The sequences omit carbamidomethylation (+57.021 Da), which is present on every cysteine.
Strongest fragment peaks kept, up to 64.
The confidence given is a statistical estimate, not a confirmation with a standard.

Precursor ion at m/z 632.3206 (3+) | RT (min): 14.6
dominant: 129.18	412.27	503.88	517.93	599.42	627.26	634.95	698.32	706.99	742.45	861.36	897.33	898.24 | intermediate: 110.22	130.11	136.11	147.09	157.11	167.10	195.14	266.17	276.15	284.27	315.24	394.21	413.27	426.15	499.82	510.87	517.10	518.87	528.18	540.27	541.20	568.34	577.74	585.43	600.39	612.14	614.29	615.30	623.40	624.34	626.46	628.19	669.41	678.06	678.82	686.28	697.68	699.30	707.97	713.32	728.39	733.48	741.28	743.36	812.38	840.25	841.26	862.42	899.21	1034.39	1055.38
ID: RPGDDSLVGHYASGAPPAK
Confidence: 99%
Formula: C82H127N25O27
Calculated mass: 1893.9333 Da
Precursor mass error: +3.5 ppm
Bonds covered: 13 of 18
Species: Drosophila melanogaster
Precursor neutral mass: 1893.940 Da
Order taken from the database: R1-D4, S6-L7, P17-A18
What each peak is:
- b15 2+, 742.45
- b10 2+, 517.93
- y4, 412.27
- y8, 698.32
- b9, 897.33
- b11 2+, 599.42
- b14 2+, 706.99
- b9 isotope, 898.24
- y9, 861.36
- a1 or y1-H2O, 129.18
- y7, 627.26
- b12 2+, 634.95
- y1, 147.09
- y10 2+, 499.82
- y3, 315.24
- b7, 741.28
- y9 isotope, 862.42
- y4 isotope, 413.27
- imm(Y), 136.11
- y8 isotope, 699.30
- y14 2+ or b13 2+, 678.06
- y11 2+, 528.18
- b5, 541.20
- b15-H2O 2+, 733.48
- a8 or y17-H2O 2+, 812.38
- y6, 540.27
- y4-H2O, 394.21
- a7, 713.32
- y12 2+, 577.74
- b4, 426.15
- b10, 1034.39
- y11, 1055.38

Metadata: The study covers Drosophila melanogaster and Homo sapiens. Experimental condition: strain: S2. The protein sample was treated with trypsin for digestion. Which instrument? Orbitrap Fusion. Fragment m/z values are accurate only to about 0.5.